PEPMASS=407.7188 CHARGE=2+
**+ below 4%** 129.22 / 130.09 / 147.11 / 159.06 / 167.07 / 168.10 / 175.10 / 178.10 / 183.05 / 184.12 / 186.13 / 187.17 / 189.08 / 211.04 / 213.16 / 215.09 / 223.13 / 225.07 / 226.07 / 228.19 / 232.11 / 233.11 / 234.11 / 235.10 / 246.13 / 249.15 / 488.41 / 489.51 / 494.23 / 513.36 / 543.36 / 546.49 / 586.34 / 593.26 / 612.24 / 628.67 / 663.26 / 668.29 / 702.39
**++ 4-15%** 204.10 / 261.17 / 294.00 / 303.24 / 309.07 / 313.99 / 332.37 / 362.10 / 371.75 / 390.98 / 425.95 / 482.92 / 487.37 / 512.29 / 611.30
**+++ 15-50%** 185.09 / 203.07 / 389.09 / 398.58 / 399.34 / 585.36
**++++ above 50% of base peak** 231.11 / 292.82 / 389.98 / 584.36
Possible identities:
* DDPALVGK (99%)
Modified residues: none; Formula: C35H59N9O13; Theoretical neutral mass: 813.4232 Da; Mass error: -0.2 ppm; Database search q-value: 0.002; Protein's organism: Saccharomyces cerevisiae; Precursor neutral mass: 813.423 Da
Identified fragments: 584.36 y6; 292.82 y6^2+; 231.11 b2; 398.58 precursor-18^2+; 585.36 y6 isotope; 203.07 a2; 303.24 y3; 611.30 b6; 512.29 b5; 487.37 y5; 147.11 y1; 494.23 b5-18; 593.26 b6-18; 612.24 b6 isotope; 513.36 b5 isotope

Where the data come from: The sample material stems from Saccharomyces cerevisiae. Experimental condition: material: Snf2-GFP affinity purification; extract: GFP nanobody pull-down, in-gel trypsin digest. Peptides were generated by digestion with trypsin. Instrument = Orbitrap Fusion. Fragment masses are of low resolution, good to about 0.5 m/z.